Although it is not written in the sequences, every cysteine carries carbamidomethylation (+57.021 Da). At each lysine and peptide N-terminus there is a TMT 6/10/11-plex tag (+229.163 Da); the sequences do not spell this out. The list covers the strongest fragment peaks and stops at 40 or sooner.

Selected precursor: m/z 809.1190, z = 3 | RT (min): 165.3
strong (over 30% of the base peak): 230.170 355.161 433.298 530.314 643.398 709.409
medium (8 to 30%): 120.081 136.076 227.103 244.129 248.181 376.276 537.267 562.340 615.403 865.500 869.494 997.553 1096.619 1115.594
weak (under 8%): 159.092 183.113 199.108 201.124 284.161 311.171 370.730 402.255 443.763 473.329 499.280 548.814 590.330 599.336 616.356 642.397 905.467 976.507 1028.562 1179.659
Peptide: TAQLPEQVTLSYGVFEGK
Match probability: 0.99
Mods: only the fixed ones
Formula: C105[13C]8H179N23[15N]2O33
Precursor mass error: +1.9 ppm
Bond coverage: 13 of 17
Taxon: Homo sapiens
Ion assignments: 376.28 y(1), 433.30 y(2), 562.34 y(3), 709.41 y(4), 865.50 y(6), 1028.56 y(7), 1115.59 y(8), 402.26 b(2), 530.31 b(3), 643.40 b(4), 869.49 b(6), 997.55 b(7), 1096.62 b(8), 1179.66 b(9)-H2O, 615.40 a(4), 183.11 int VT-H2O, 199.11 int PE-CO, 201.12 int VT, 227.10 int PE, 355.16 int PEQ, 120.08 imm. F, 136.08 imm. Y, 230.17 tag ion

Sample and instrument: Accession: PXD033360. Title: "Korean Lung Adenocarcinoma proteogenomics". The origin of the sample is Homo sapiens. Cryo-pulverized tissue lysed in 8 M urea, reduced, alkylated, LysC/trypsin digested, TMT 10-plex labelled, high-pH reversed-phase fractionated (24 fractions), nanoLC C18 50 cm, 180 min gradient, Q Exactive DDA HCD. Recorded for this sample: material: lung tissue; clinical group: never-smoker lung adenocarcinoma without EGFR or ALK alteration; extract: tryptic peptides, high-pH reversed-phase fraction, global proteome; fraction: 23. The protease here was trypsin. Instrument and fragmentation method: Q Exactive, HCD.